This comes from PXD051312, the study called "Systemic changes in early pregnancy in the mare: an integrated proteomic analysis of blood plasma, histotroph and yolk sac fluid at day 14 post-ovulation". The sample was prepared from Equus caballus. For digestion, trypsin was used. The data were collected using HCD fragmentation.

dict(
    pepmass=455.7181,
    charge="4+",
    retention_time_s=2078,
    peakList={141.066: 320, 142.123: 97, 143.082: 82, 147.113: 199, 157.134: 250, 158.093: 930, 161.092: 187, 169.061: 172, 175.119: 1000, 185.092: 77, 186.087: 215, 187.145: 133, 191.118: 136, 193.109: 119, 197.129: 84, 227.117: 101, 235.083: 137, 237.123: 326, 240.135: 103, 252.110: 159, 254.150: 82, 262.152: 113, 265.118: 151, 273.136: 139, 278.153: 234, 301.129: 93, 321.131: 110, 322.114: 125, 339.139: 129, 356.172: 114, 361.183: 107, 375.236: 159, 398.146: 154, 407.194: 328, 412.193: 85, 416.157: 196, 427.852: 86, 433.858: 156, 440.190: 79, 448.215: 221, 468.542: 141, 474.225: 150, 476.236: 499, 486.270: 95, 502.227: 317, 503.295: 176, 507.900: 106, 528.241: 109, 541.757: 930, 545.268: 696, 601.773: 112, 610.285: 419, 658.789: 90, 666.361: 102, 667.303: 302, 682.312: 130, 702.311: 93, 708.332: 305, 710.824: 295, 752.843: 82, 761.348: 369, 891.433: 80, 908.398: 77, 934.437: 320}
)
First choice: NAITSNHMSRYPSGER
Assignment confidence: 99%
Modifications: none; Cleavages seen: 12 of 15; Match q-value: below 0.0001; Protein match: Complement factor H (CFH, F6ZQ77); Location: 1011-1026; Observed mass: 1818.843 Da; Residues whose order the peaks leave open: N1-A2, S9-R10, G14-E15
Explained peaks:
158.09 → a2
169.06 → b2-NH3
175.12 → y1
185.09 → int(PS)
186.09 → b2
252.11 → int(NH)
273.14 → y5++
321.13 → int(SNH-H2O)
339.14 → int(SNH)
361.18 → y3
407.19 → y10+++
440.19 → int(TSNH)
448.22 → y4
476.24 → y8++
507.90 → y13+++
528.24 → y5-NH3
541.76 → y9++
545.27 → y5
601.77 → y10-NH3++
610.29 → y10++
658.79 → y11-NH3++
667.30 → y11++
702.31 → y12-NH3++
708.33 → y6
710.82 → y12++
761.35 → y13++
934.44 → y8-NH3
Probable second peptide in the scan: ERSEPTYQLSR (3+, m/z 455.90): y2 262.15, y3 375.24, b4 502.23, y4 503.30, y5 666.36